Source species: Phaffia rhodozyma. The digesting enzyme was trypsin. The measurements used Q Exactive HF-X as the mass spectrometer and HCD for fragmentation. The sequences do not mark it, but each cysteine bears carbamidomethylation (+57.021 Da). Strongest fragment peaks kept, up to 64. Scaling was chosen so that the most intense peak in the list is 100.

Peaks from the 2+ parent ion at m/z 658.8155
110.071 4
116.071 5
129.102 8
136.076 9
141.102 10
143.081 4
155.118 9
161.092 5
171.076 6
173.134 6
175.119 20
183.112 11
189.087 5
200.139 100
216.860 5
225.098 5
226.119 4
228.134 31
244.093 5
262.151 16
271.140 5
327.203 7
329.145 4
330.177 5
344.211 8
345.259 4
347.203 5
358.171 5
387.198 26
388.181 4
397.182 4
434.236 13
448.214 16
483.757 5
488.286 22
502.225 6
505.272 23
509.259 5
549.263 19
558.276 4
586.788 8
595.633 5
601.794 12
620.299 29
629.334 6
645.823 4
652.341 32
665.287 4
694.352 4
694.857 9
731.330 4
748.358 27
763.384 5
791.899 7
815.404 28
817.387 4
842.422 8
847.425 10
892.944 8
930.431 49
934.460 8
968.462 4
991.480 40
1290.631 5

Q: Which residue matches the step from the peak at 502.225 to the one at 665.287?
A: For a gap of 163.062, the match is tyrosine (Y), with residue mass 163.063.

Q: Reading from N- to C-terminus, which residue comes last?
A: The residue is arginine (R).

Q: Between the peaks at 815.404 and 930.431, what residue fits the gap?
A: They sit 115.027 apart, and that matches aspartate (D) (residue mass 115.027).

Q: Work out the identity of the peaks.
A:
175.119: y1
347.203: y3
434.236: y4
505.272: y5
652.341: y6
815.404: y7
930.431: y8
586.788: y9²⁺
387.198: b3
502.225: b4
665.287: b5
330.177: y3-NH3
136.076: Y immonium

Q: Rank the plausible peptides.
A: SGK[GG]DYFASTAR
Confidence: 99%
Alternatives: none

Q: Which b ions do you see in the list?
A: b3, b4 and b5.

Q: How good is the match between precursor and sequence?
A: The calculated m/z comes out at 658.8151, for an error of +0.6 ppm.

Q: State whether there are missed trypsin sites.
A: Zero missed sites.